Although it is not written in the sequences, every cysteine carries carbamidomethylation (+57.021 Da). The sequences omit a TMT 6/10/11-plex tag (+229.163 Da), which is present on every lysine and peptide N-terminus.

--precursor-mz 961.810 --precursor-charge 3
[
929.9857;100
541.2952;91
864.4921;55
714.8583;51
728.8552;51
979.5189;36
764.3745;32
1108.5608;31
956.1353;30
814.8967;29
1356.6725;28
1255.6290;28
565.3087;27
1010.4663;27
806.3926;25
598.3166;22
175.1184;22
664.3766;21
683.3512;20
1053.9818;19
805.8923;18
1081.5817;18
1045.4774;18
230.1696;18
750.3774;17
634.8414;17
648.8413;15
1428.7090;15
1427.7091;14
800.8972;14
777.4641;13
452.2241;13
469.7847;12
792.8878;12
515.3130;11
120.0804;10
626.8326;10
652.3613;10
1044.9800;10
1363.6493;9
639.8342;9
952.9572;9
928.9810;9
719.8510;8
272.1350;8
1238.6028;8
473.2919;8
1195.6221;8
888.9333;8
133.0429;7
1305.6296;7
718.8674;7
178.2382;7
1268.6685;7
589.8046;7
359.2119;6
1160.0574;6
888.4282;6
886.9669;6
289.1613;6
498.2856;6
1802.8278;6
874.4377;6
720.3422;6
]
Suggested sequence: ERPGPSLDNTCATFEDSLVLYNR (0.99)
Formula: C121[13C]4H196N33[15N]O42S | Intensity explained: 73% | Bonds covered: 17 of 22 | Protein match: Glutamate--tRNA ligase (EPRS1, A0ABI7W2Q3) | Order not shown by the fragments: P3-D8
Matched peaks:
[
929.9857;100 = unknown
541.2952;91 = b8^2
864.4921;55 = y7
714.8583;51 = unknown
728.8552;51 = b11^2
979.5189;36 = y8
764.3745;32 = b12^2
1108.5608;31 = y9
956.1353;30 = parent-NH3^3
814.8967;29 = b13^2
1356.6725;28 = y11
1255.6290;28 = y10
565.3087;27 = y4
1010.4663;27 = b16^2
806.3926;25 = b13-H2O^2+i
598.3166;22 = b9^2
175.1184;22 = y1
664.3766;21 = y5
683.3512;20 = unknown
1053.9818;19 = b17^2
805.8923;18 = b13-H2O^2
1081.5817;18 = b8
1045.4774;18 = b17-NH3^2
230.1696;18 = whole tag
750.3774;17 = unknown
634.8414;17 = unknown
648.8413;15 = b10^2
1428.7090;15 = y12+i
1427.7091;14 = y12
800.8972;14 = unknown
777.4641;13 = y6
452.2241;13 = y3
469.7847;12 = unknown
792.8878;12 = unknown
515.3130;11 = b2
120.0804;10 = imm. F
626.8326;10 = unknown
652.3613;10 = b4-NH3
1044.9800;10 = b17-H2O^2
1363.6493;9 = unknown
639.8342;9 = b10-H2O^2
952.9572;9 = b15^2
928.9810;9 = unknown
719.8510;8 = b11-H2O^2
272.1350;8 = y2-NH3
1238.6028;8 = y10-NH3
473.2919;8 = unknown
1195.6221;8 = b9
888.9333;8 = b14^2+i
133.0429;7 = imm. C(cam)
1305.6296;7 = unknown
718.8674;7 = unknown
178.2382;7 = unknown
1268.6685;7 = unknown
589.8046;7 = b9-NH3^2
359.2119;6 = b1
1160.0574;6 = b19^2
888.4282;6 = b14^2
886.9669;6 = unknown
289.1613;6 = y2
498.2856;6 = b2-NH3
1802.8278;6 = y15
874.4377;6 = unknown
720.3422;6 = b11-NH3^2
]

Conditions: The sample analysed here came from Felis catus. Conditions of this sample: material: kidney cortex. Protease: trypsin. Recorded on Orbitrap Fusion Lumos.